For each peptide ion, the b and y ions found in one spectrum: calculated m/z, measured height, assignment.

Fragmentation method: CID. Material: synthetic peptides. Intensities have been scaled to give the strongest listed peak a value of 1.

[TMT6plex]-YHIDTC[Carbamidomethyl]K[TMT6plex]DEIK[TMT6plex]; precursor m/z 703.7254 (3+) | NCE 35
BEGIN PEAKS
376.276 | 0.120 [y1+],
393.234 | 0.100 [b1+],
489.360 | 0.110 [y2+],
510.245 | 0.020 [b6++],
530.292 | 0.080 [b2+],
545.847 | 0.040 [y5++],
618.402 | 0.190 [y3+],
625.863 | 0.140 [y6++],
643.377 | 0.080 [b3+],
676.386 | 1.000 [y7++],
688.873 | 0.160 [b7++],
733.429 | 0.160 [y4+],
746.387 | 0.360 [b8++],
758.403 | 0.380 [b4+],
790.442 | 0.130 [y9++],
810.908 | 0.150 [b9++],
859.451 | 0.370 [b5+],
867.450 | 0.070 [b10++],
1019.482 | 0.020 [b6+],
1090.687 | 0.010 [y5+],
1250.718 | 0.040 [y6+],
1466.792 | 0.010 [y8+]
END PEAKS

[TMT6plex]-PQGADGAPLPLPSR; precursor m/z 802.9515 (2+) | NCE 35
BEGIN PEAKS
359.204 | 0.050 [y3+],
455.282 | 0.060 [b2+],
472.288 | 0.010 [y4+],
512.303 | 0.040 [b3+],
569.341 | 0.130 [y5+],
583.340 | 0.070 [b4+],
682.425 | 0.020 [y6+],
698.367 | 0.840 [b5+],
755.389 | 0.100 [b6+],
779.477 | 0.190 [y7+],
826.426 | 0.220 [b7+],
850.515 | 0.030 [y8+],
907.536 | 1.000 [y9+],
923.478 | 0.030 [b8+],
1022.563 | 0.080 [y10+],
1036.562 | 0.210 [b9+],
1093.600 | 0.030 [y11+],
1133.615 | 0.010 [b10+],
1150.621 | 0.090 [y12+],
1246.699 | 0.130 [b11+],
1278.680 | 0.020 [y13+],
1430.784 | 0.050 [b13+]
END PEAKS

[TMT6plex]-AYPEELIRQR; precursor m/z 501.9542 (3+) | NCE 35
BEGIN PEAKS
175.119 | 0.160 [y1+],
230.143 | 0.080 [y3++],
286.685 | 0.030 [y4++],
301.207 | 0.080 [b1+],
303.178 | 0.080 [y2+],
343.227 | 0.480 [y5++],
407.748 | 1.000 [y6++],
459.279 | 0.090 [y3+],
464.271 | 0.390 [b2+],
472.270 | 0.060 [y7++],
520.796 | 0.070 [y8++],
561.323 | 0.030 [b3+],
572.363 | 0.060 [y4+],
601.343 | 0.210 [b8++],
602.328 | 0.120 [y9++],
665.372 | 0.380 [b9++],
685.447 | 0.020 [y5+],
690.366 | 0.450 [b4+],
814.489 | 0.010 [y6+],
819.409 | 0.290 [b5+],
932.493 | 0.060 [b6+],
1045.577 | 0.010 [b7+]
END PEAKS

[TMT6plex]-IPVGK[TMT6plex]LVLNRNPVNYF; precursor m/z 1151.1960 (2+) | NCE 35
BEGIN PEAKS
343.254 | 0.070 [b1+],
539.375 | 0.020 [b3+],
639.314 | 0.020 [y5+],
639.949 | 0.010 [b8++],
696.971 | 0.010 [b9++],
753.357 | 0.030 [y6+],
775.021 | 0.040 [b10++],
832.043 | 0.170 [b11++],
853.501 | 0.020 [y12++],
880.569 | 0.050 [b12++],
882.012 | 0.080 [y13++],
909.458 | 0.060 [y7+],
930.103 | 0.130 [b13++],
931.546 | 0.020 [y14++],
953.655 | 0.090 [b5+],
980.073 | 1.000 [y15++],
987.125 | 0.310 [b14++],
1023.501 | 0.080 [y8+],
1066.739 | 0.090 [b6+],
1068.656 | 0.430 [b15++],
1136.585 | 0.060 [y9+],
1165.807 | 0.070 [b7+],
1235.653 | 0.060 [y10+],
1278.891 | 0.060 [b8+],
1348.737 | 0.060 [y11+],
1392.934 | 0.040 [b9+],
1549.035 | 0.030 [b10+],
1663.078 | 0.040 [b11+],
1705.995 | 0.010 [y12+],
1763.017 | 0.040 [y13+],
1959.138 | 0.390 [y15+]
END PEAKS

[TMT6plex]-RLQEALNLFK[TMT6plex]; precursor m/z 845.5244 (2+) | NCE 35
BEGIN PEAKS
376.276 | 0.830 [y1+],
386.271 | 0.210 [b1+],
414.250 | 0.020 [b5++],
470.793 | 0.040 [b6++],
499.355 | 0.050 [b2+],
523.344 | 0.590 [y2+],
527.814 | 0.210 [b7++],
532.321 | 0.030 [y7++],
584.356 | 0.130 [b8++],
627.414 | 0.200 [b3+],
636.428 | 0.340 [y3+],
652.892 | 0.030 [y9++],
657.890 | 0.080 [b9++],
750.471 | 0.530 [y4+],
756.457 | 0.860 [b4+],
827.494 | 0.460 [b5+],
863.555 | 0.240 [y5+],
934.592 | 1.000 [y6+],
940.578 | 0.250 [b6+],
1054.621 | 0.340 [b7+],
1063.635 | 0.190 [y7+],
1167.705 | 0.330 [b8+],
1191.693 | 0.150 [y8+],
1304.778 | 0.450 [y9+],
1314.773 | 0.570 [b9+]
END PEAKS

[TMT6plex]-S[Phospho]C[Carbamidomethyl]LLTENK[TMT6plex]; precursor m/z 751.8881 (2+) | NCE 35
BEGIN PEAKS
376.276 | 0.260 [y1+],
397.169 | 0.150 [b1+],
473.792 | 0.720 [y6++],
490.319 | 0.400 [y2+],
553.807 | 0.040 [y7++],
557.199 | 0.050 [b2+],
619.361 | 0.220 [y3+],
670.283 | 0.300 [b3+],
720.409 | 1.000 [y4+],
783.367 | 0.340 [b4+],
833.493 | 0.310 [y5+],
884.415 | 0.030 [b5+],
946.577 | 0.150 [y6+],
1013.458 | 0.120 [b6+],
1106.608 | 0.360 [y7+],
1127.500 | 0.090 [b7+]
END PEAKS

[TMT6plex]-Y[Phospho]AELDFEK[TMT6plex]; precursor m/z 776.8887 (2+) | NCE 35
BEGIN PEAKS
376.276 | 0.230 [y1+],
473.200 | 0.130 [b1+],
505.318 | 0.080 [y2+],
544.237 | 0.050 [b2+],
652.387 | 0.930 [y3+],
673.280 | 0.220 [b3+],
767.414 | 0.310 [y4+],
786.364 | 0.090 [b4+],
880.498 | 0.180 [y5+],
901.391 | 1.000 [b5+],
1009.540 | 0.080 [y6+],
1048.459 | 0.070 [b6+],
1080.578 | 0.130 [y7+],
1177.502 | 0.210 [b7+]
END PEAKS

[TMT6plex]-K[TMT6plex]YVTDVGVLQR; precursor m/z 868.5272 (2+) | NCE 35
BEGIN PEAKS
416.262 | 0.010 [y3+],
533.321 | 0.090 [b5++],
572.352 | 0.040 [y5+],
582.855 | 0.030 [b6++],
587.428 | 0.110 [b1+],
611.366 | 0.140 [b7++],
660.900 | 0.130 [b8++],
671.420 | 1.000 [y6+],
717.442 | 0.060 [b9++],
750.491 | 0.070 [b2+],
781.471 | 0.080 [b10++],
786.447 | 0.030 [y7+],
849.560 | 0.060 [b3+],
887.495 | 0.040 [y8+],
950.608 | 0.040 [b4+],
986.563 | 0.050 [y9+],
1065.635 | 1.000 [b5+],
1149.626 | 0.150 [y10+],
1164.703 | 0.050 [b6+],
1221.724 | 0.040 [b7+],
1320.793 | 0.060 [b8+],
1433.877 | 0.030 [b9+],
1561.935 | 0.060 [b10+]
END PEAKS

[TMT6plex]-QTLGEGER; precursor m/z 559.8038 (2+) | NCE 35
BEGIN PEAKS
175.119 | 0.280 [y1+],
245.616 | 0.020 [y4++],
274.127 | 0.010 [y5++],
304.162 | 0.030 [y2+],
330.669 | 0.110 [y6++],
358.229 | 0.250 [b1+],
361.183 | 0.760 [y3+],
459.276 | 0.310 [b2+],
490.226 | 0.010 [y4+],
547.247 | 0.210 [y5+],
572.361 | 0.230 [b3+],
629.382 | 0.180 [b4+],
660.331 | 0.130 [y6+],
758.425 | 1.000 [b5+],
761.379 | 0.420 [y7+],
815.446 | 0.130 [b6+],
944.489 | 0.540 [b7+]
END PEAKS

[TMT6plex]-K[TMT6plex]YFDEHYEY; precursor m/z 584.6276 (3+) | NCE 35
BEGIN PEAKS
294.218 | 0.031 [b1++],
474.187 | 0.062 [y3+],
506.797 | 0.687 [b4++],
571.318 | 0.281 [b5++],
639.848 | 1.000 [b6++],
721.379 | 0.437 [b7++],
740.289 | 0.094 [y5+],
785.901 | 0.187 [b8++]
END PEAKS